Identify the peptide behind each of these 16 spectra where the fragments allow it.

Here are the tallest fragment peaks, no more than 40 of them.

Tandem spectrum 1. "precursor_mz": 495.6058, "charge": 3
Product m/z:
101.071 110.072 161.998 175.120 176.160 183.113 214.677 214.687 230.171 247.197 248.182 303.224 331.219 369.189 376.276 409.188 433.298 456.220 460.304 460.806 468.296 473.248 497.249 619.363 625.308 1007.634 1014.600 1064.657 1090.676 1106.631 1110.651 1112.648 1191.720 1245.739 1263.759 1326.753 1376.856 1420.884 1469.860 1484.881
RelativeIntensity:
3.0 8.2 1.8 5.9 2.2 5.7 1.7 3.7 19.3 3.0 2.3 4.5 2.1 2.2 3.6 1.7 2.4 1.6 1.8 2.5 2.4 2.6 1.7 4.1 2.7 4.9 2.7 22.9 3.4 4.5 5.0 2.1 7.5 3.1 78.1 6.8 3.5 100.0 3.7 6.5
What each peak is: y(1) +K[TMT6plex] 376.28; y(2) +G 433.30; y(4) +GE 619.36; b(3) +RPD 369.19; b(4) +Q 497.25; b(5) +Q 625.31; Imm-Q 101.07; cleaved tag 230.17
Candidate sequences:
1) RPDQQLQGEGK[TMT6plex] (0.85)
Formula: C59[13C]4H106N19[15N]O21 | Protein: SERPINE1 mRNA-binding protein 1 (SERBP1, Q8NC51) | Residues the ladder does not order: R1-D3, L6-Q7, G8-E9

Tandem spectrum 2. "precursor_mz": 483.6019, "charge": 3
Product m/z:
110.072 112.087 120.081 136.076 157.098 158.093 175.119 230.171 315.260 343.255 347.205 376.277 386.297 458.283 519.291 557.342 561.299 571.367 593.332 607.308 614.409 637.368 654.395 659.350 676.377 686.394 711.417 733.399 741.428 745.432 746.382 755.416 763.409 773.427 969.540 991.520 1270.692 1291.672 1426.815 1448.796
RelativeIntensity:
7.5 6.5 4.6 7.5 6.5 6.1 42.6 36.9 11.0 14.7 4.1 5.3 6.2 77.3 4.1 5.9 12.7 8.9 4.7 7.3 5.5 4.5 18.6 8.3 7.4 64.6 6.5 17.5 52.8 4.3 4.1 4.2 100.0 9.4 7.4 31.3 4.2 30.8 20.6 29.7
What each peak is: no ion series assigned
Candidate sequences: no confident match

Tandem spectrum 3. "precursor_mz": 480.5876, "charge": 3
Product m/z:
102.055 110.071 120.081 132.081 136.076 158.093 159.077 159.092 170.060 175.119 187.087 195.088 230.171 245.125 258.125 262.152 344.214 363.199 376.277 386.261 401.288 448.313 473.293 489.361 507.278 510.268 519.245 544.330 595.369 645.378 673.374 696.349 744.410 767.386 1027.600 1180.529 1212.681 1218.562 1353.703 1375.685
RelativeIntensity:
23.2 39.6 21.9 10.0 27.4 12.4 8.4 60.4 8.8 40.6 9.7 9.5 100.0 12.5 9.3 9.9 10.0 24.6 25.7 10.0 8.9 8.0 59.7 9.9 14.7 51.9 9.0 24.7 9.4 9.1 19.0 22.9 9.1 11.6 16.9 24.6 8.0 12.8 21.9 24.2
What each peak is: y(1) +R 175.12; y(2) +S 262.15; y(3) +T 363.20; y(4) +F 510.27; y(5) +W 696.35; y(6) +A 767.39; b(2) +K[TMT6plex]D 473.29; b(3) +A 544.33; b(4) +E 673.37; b(5) +A 744.41; y(1)-NH3 158.09; y(2)-NH3 245.13; a(4) 645.38; int. AW 258.13; Imm-E 102.06; Imm-F 120.08; Imm-W 159.09; cleaved tag 230.17
Candidate sequences:
1) K[TMT6plex]DAEAWFTSR (0.90)
2) [TMT6plex]-KDAEAWFTSR (0.10)
These differ only in where the modification sits.
Formula: C62[13C]4H99N16[15N]O19 | Protein: Keratin, type I cytoskeletal 19 (KRT19, P08727) | Residues the ladder does not order: K1-D2

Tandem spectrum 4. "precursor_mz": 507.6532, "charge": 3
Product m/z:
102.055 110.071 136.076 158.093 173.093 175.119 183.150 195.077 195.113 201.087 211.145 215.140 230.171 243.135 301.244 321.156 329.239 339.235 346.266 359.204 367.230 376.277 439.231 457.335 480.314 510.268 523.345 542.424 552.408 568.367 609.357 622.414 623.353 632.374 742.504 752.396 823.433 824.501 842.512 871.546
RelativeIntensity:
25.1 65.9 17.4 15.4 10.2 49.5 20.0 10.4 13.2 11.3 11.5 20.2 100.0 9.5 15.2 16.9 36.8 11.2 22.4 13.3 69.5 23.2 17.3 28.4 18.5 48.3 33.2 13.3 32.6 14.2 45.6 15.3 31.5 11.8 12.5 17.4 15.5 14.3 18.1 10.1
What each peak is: y(1) +K[TMT6plex] 376.28; y(2) +F 523.35; y(3) +V 622.41; b(2) +LE 243.14; a(2) 215.14; Imm-E 102.06; cleaved tag 230.17
Candidate sequences:
1) LEK[TMT6plex]EGIVFK[TMT6plex] (0.55)

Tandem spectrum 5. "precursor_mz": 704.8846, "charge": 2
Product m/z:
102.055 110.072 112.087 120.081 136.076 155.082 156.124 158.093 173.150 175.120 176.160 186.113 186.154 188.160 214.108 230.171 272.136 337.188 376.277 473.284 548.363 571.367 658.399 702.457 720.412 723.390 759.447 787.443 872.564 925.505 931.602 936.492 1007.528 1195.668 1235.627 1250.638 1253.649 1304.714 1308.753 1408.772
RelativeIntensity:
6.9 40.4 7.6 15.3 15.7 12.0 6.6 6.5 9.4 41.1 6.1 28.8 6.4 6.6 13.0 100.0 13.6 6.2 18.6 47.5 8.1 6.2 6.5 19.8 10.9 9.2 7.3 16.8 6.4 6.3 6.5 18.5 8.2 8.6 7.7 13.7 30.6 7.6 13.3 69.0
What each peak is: y(1) +R 175.12; y(4) +AIN 473.28; b(5) 936.49; b(6) +A 1007.53; y(1)-NH3 158.09; y(2)-NH3 272.14; precursor 1408.77; Imm-R-NH3 112.09; Imm-Y 136.08; cleaved tag 230.17
Candidate sequences:
1) [TMT6plex]-ISYK[Succinyl]DAINR (0.40)

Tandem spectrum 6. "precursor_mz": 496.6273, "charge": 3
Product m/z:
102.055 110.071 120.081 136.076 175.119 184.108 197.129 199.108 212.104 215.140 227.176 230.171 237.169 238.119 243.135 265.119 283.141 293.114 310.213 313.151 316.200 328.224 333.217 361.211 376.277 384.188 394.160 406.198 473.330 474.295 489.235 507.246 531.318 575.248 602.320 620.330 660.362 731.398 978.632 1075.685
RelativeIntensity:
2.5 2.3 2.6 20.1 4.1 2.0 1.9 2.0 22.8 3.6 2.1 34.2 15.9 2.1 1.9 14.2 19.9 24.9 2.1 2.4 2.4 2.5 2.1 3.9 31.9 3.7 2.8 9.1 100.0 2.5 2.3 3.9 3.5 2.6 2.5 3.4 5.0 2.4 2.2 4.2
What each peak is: y(1) +K[TMT6plex] 376.28; y(2) +P 473.33; y(2)(2+) 237.17; b(2) +YE 293.11; b(3) +I 406.20; b(5) +LT 620.33; b(5)-H2O 602.32; a(2) 265.12; int. PN-CO 184.11; int. LT-H2O 197.13; int. TP 199.11; int. PN 212.10; int. LT 215.14; int. IL 227.18; int. EI 243.14; int. PNA 283.14; int. ILT-H2O 310.21; int. TPN 313.15; int. ILT 328.22; int. TPNA 384.19; Imm-E 102.06; Imm-Y 136.08; cleaved tag 230.17
Candidate sequences:
1) YEILTPNAIPK[TMT6plex] (0.95)
Formula: C67[13C]4H115N14[15N]O19 | Residues the ladder does not order: Y1-E2, L4-T5, P6-I9

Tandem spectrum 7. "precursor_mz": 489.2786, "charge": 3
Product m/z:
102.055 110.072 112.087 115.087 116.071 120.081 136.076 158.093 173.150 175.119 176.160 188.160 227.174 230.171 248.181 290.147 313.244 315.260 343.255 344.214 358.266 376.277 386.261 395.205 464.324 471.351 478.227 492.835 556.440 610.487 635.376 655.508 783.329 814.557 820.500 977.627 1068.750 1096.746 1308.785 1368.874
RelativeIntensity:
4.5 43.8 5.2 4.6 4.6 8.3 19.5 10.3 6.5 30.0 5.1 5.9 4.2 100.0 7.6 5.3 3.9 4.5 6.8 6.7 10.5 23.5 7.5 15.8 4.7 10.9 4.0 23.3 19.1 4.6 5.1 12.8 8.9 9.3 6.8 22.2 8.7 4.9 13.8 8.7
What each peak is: y(1) +R 175.12; y(3) +YG 395.21; y(7) 783.33; b(1) +[TMT6plex]-K 358.27; b(2) +L 471.35; y(1)-NH3 158.09; b(2)-H2O(2+) 227.17; a(3) 556.44; Imm-E 102.06; Imm-R-NH3 112.09; Imm-Y 136.08; cleaved tag 230.17
Candidate sequences:
1) [TMT6plex]-KLLVGSEDYGR (0.45)
2) K[TMT6plex]LLVGSEDYGR (0.25)
These differ only in where the modification sits.

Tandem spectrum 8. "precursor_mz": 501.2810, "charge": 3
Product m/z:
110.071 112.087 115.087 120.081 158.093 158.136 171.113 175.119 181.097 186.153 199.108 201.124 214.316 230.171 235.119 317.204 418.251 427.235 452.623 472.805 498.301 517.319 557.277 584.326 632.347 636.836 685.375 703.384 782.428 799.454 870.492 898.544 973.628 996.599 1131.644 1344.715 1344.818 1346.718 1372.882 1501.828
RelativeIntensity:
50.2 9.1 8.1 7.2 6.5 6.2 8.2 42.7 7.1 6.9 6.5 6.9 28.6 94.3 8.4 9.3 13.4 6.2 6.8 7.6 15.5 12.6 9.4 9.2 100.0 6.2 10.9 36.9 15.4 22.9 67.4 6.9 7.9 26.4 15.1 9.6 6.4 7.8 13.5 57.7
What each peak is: y(1) +R 175.12; y(8) 799.45; y(9) +A 870.49; b(1) +[TMT6plex]-S 317.20; b(2) +T 418.25; b(3) +V 517.32; b(4) +D 632.35; b(5) +A 703.38; y(1)-NH3 158.09; y(6)-NH3 584.33; y(9)-NH3(2+) 427.24; b(5)-H2O 685.38; b(6)-H2O 782.43; precursor 1501.83; int. PT-CO 171.11; int. PT-H2O 181.10; int. PT 199.11; int. TV 201.12; Imm-R-NH3 112.09; cleaved tag 230.17
Candidate sequences:
1) [TMT6plex]-STVDAPTAAGR[Methyl]GR (0.75)

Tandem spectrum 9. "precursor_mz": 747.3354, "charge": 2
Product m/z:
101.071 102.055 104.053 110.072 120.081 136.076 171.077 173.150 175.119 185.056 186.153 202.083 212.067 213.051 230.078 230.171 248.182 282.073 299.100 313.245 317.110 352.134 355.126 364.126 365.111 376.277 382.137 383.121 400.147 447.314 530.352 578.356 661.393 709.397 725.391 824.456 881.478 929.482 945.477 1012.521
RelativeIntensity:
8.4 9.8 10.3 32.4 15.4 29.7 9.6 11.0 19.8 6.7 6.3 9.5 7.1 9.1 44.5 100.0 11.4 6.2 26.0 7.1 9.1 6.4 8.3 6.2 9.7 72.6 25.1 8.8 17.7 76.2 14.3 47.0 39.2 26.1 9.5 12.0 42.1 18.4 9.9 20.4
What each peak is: y(1) +K[TMT6plex] 376.28; y(2) +A 447.31; y(3) +M 578.36; y(4) +M 709.40; y(6) +GY 929.48; b(2) +DN 230.08; b(3) +S 317.11; y(7)-CH4SO 1012.52; b(2)-H2O 212.07; b(2)-NH3 213.05; b(3)-H2O 299.10; b(4)-H2O 400.15; a(2) 202.08; int. GYM 352.13; Imm-M 104.05; Imm-Y 136.08; cleaved tag 230.17
Candidate sequences:
1) DNSTM[Oxidation]GYMMAK[TMT6plex] (0.90)
2) DNSTMGYM[Oxidation]MAK[TMT6plex] (0.05)
These differ only in where the modification sits.
Formula: C58[13C]4H101N14[15N]O21S3 | Residues the ladder does not order: D1-N2, T4-M5, G6-Y7

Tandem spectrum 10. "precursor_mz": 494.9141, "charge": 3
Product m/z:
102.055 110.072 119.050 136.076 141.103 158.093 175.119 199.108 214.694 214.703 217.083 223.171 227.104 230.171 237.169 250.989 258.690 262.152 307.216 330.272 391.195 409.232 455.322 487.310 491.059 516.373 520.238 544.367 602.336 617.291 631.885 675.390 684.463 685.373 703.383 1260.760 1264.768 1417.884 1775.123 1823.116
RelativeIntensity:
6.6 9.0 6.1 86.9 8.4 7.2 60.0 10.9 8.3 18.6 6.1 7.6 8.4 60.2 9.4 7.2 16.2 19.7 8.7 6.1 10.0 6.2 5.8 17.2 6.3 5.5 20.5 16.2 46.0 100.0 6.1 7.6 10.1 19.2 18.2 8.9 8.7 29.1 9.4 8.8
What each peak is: y(1) +R 175.12; y(2) +S 262.15; y(3) +E 391.20; y(4) +E 520.24; y(5) +P 617.29; b(2) +K[TMT6plex]E 487.31; b(3) +D 602.34; b(4) +T 703.38; y(1)-NH3 158.09; b(4)-H2O 685.37; a(1) 330.27; a(4) 675.39; int. PE-CO 199.11; int. DT 217.08; int. PE 227.10; Imm-E 102.06; Imm-Y 136.08; cleaved tag 230.17
Candidate sequences:
1) K[TMT6plex]EDTYPEESR (0.95)
Formula: C60[13C]4H100N15[15N]O24 | Protein: Zinc finger CCCH domain-containing protein 13 (ZC3H13, Q5T200) | Residues the ladder does not order: K1-E2

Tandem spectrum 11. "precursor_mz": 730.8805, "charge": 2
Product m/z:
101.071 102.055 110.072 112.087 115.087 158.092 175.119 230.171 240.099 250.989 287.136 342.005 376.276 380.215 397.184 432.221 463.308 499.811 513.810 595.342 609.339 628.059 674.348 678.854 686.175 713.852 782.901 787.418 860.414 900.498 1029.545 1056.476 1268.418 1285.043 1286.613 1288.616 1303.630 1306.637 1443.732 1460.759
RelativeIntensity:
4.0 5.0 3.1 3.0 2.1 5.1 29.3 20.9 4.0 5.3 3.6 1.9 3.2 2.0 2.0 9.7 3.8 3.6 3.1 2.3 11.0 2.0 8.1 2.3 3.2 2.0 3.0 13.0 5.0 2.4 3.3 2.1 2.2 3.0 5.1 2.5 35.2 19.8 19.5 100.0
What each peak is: y(1) +R 175.12; y(3) +QE 432.22; y(5) +IE 674.35; y(7) +GE 860.41; y(8)(2+) +K[TMT6plex] 609.34; b(5) 787.42; b(6) +I 900.50; b(7) +E 1029.55; y(1)-NH3 158.09; y(2)-NH3 287.14; precursor 1460.76; Imm-Q 101.07; Imm-E 102.06; Imm-R-NH3 112.09; cleaved tag 230.17
Candidate sequences:
1) NEK[TMT6plex]GEIEQER (0.99)
Formula: C57[13C]4H102N17[15N]O23 | Residues the ladder does not order: N1-E2, G4-E5, Q8-E9

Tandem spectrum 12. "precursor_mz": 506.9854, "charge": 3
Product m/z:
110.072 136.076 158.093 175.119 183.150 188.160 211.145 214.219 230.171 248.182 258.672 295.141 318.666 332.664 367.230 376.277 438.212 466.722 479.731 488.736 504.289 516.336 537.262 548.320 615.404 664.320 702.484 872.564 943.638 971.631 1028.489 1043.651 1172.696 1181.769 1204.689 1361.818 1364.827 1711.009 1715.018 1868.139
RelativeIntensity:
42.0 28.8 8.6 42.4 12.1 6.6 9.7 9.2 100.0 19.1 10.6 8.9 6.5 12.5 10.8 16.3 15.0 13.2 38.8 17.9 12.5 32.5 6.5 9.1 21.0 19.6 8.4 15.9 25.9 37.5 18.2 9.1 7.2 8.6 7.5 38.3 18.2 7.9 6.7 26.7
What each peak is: y(1) +R 175.12; y(4) +PLY 548.32; b(4) 872.56; b(5) +V 971.63; b(7) +PL 1181.77; y(1)-NH3 158.09; y(8)-H2O 1172.70; a(5) 943.64; Imm-Y 136.08; cleaved tag 230.17
Candidate sequences:
1) [TMT6plex]-VEK[TMT6plex]GVPLYR (0.98)
Formula: C65[13C]8H121N15[15N]2O17 | Protein: Alpha-enolase (ENO1, P06733) | Residues the ladder does not order: V1-G4, P6-L7

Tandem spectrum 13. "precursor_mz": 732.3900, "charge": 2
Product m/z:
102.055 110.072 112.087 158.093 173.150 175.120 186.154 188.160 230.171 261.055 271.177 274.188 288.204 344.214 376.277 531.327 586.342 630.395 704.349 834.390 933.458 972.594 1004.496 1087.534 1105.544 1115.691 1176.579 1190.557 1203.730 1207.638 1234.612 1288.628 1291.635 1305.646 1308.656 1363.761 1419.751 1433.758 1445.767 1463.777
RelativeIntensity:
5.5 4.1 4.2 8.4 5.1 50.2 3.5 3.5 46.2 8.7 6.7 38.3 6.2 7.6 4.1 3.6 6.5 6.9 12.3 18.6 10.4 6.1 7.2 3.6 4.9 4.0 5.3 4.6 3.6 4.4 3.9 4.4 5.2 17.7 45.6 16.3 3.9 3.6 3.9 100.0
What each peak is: y(1) +R 175.12; y(2) +I 288.20; y(5) +ATA 531.33; y(6) +V 630.40; b(4) 834.39; b(5) +V 933.46; b(6) +A 1004.50; b(7) +T 1105.54; b(8) +A 1176.58; y(1)-NH3 158.09; y(2)-NH3 271.18; b(7)-H2O 1087.53; precursor 1463.78; Imm-E 102.06; Imm-R-NH3 112.09; cleaved tag 230.17
Candidate sequences:
1) [TMT6plex]-C[Carbamidomethyl]SK[Succinyl]EVATAIR (0.90)
Formula: C58[13C]4H107N16[15N]O21S | Protein: Small ribosomal subunit protein uS5 (RPS2, P15880) | Residues the ladder does not order: C1-E4

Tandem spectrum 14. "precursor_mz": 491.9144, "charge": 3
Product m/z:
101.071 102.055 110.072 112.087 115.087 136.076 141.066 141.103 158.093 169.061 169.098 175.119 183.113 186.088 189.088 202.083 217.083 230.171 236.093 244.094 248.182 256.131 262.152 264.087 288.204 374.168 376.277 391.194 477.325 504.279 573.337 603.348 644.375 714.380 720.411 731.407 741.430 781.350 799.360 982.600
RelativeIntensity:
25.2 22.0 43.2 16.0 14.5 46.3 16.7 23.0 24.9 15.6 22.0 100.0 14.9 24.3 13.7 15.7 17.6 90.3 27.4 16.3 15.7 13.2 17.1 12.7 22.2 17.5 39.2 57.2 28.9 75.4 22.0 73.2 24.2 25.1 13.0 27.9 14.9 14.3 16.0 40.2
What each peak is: y(1) +R 175.12; y(3) +SE 391.19; y(4) +L 504.28; y(5) +V 603.35; y(6) +Q 731.41; b(2) +AN 186.09; y(3)-NH3 374.17; y(6)-NH3 714.38; b(2)-NH3 169.06; a(2) 158.09; Imm-Q 101.07; Imm-E 102.06; Imm-R-NH3 112.09
Candidate sequences:
1) ANENSNIQVLSER (0.99)
Formula: C59H100N20O24 | Protein: Pre-mRNA 3'-end-processing factor FIP1 (FIP1L1, Q6UN15) | Residues the ladder does not order: A1-N2, E3-I7, S11-E12

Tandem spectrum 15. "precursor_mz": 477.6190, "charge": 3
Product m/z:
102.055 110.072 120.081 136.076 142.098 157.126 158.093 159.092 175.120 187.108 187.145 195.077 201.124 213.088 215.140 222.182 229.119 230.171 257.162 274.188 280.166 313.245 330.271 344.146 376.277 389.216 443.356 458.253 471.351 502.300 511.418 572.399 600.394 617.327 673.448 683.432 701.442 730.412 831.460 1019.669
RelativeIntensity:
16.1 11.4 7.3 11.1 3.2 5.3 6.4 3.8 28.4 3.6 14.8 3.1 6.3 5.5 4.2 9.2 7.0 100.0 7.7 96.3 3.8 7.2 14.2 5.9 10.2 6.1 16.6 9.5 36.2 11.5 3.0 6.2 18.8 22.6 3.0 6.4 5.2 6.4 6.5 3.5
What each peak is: y(1) +R 175.12; y(2) +V 274.19; y(3) +D 389.22; y(4) +L 502.30; y(5) +D 617.33; y(6) +L 730.41; y(7) +T 831.46; b(2) +K[TMT6plex]L 471.35; b(3) +E 600.39; b(4) +T 701.44; y(1)-NH3 158.09; y(2)-NH3 257.16; b(4)-H2O 683.43; a(1) 330.27; a(2) 443.36; a(3) 572.40; a(4) 673.45; int. TL-CO 187.15; int. LD-CO 201.12; int. TL 215.14; int. LD 229.12; int. DLD 344.15; Imm-E 102.06; cleaved tag 230.17
Candidate sequences:
1) K[TMT6plex]LETLDLDVR (0.98)
Formula: C60[13C]4H112N15[15N]O20 | Protein: Cyclin-T2 (CCNT2, O60583) | Residues the ladder does not order: K1-L2

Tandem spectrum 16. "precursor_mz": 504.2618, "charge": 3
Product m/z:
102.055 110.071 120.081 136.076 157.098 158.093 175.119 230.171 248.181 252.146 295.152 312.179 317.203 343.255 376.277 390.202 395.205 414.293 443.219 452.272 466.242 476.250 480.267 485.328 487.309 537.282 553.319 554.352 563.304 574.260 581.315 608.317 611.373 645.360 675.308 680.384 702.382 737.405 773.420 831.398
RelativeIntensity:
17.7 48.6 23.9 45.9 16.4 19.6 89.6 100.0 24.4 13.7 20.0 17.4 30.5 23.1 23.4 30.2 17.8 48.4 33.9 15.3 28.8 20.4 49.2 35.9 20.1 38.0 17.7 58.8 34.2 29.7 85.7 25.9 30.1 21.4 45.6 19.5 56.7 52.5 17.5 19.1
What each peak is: y(1) +R 175.12; y(3) +YG 395.21; y(4) +A 466.24; y(5) +A 537.28; y(6) +A 608.32; b(1) +[TMT6plex]-L 343.26; b(2) +A 414.29; b(3) +A 485.33; b(4) +C[Carbamidomethyl] 645.36; b(5) +G 702.38; b(6) +A 773.42; y(1)-NH3 158.09; Imm-E 102.06; Imm-Y 136.08; cleaved tag 230.17
Candidate sequences:
1) [TMT6plex]-LAAC[Carbamidomethyl]GAEAAAYGR isolated at M+1 (0.99)
Formula: C61[13C]4H105N18[15N]O20S | Protein: NADH dehydrogenase [ubiquinone] 1 alpha subcomplex assembly factor 8 (NDUFAF8, A1L188) | Residues the ladder does not order: Y11-G12

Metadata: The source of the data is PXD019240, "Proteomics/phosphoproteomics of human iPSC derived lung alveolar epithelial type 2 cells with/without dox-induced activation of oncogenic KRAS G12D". The biological material was derived from Homo sapiens. Proteins were cut into peptides with trypsin. Measured on Q Exactive HF-X. The peak lists were processed by MaxQuant, which moves fragments of known charge to their 1+ m/z.